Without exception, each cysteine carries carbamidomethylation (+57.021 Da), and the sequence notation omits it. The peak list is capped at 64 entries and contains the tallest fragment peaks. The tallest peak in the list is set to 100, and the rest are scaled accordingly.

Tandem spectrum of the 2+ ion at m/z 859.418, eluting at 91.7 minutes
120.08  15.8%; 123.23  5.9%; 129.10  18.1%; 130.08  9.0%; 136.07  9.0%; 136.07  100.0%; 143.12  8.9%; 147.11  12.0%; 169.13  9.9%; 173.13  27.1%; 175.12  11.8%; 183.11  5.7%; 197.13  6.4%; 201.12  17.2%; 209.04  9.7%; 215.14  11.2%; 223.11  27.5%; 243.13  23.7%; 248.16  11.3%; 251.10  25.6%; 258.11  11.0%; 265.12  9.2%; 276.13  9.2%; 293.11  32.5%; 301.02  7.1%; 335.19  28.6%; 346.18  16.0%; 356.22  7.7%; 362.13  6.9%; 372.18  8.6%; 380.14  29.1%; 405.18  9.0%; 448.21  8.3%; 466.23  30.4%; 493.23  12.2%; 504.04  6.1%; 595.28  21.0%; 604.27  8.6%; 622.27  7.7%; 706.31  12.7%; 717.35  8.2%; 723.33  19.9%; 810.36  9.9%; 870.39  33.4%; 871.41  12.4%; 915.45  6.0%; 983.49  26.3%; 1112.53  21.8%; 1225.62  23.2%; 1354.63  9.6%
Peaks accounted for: 147.11 y1 | 248.16 y2 | 335.19 y3 | 466.23 y4 | 595.28 y5 | 723.33 y6 | 870.39 y7 | 983.49 y8 | 1112.53 y9 | 1225.62 y10 | 1354.63 y11 | 201.12 b2 | 493.23 b4 | 129.10 y1-18 | 130.08 y1-17 | 448.21 y4-18 | 706.31 y6-17 | 183.11 b2-18 | 346.18 b3-18 | 717.35 b6-18 | 173.13 a2 | 215.14 int. EL-28 | 223.11 int. SY-28 | 243.13 int. EL | 251.10 int. SY | 258.11 int. QE | 265.12 int. YE-28 | 276.13 int. FQ | 293.11 int. YE | 356.22 int. LEL | 362.13 int. SYE-18 | 372.18 int. ELE | 380.14 int. SYE | 405.18 int. FQE | 120.08 Imm-F | 136.07 Imm-Y
Proposed peptide: ISYELELFQEMSTK [0.99]
Mods: none; Chemical formula: C77H120N16O26S; Calculated monoisotopic mass: 1716.8280 Da; Matched intensity: 85%; Bond coverage: 12 of 13; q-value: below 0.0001; Source protein: Chlorite dismutase (cld2, A0A0K2GDB5); Measured neutral mass: 1716.821 Da; Stretches of unproven order: I1-S2

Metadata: Sample source (organism): Nitrospira moscoviensis. Sample details: run type: fraction series; strain: M-1; genome: NZ_CP011801.1; material: cells; medium: NOB mineral salts medium with nitrite; setting: membrane bioreactor, steady state; extract: soluble protein fraction, high pH reversed-phase fractionated; fraction: high pH fraction 8. Peptides were produced with trypsin as the protease. Acquisition was done on Q Exactive.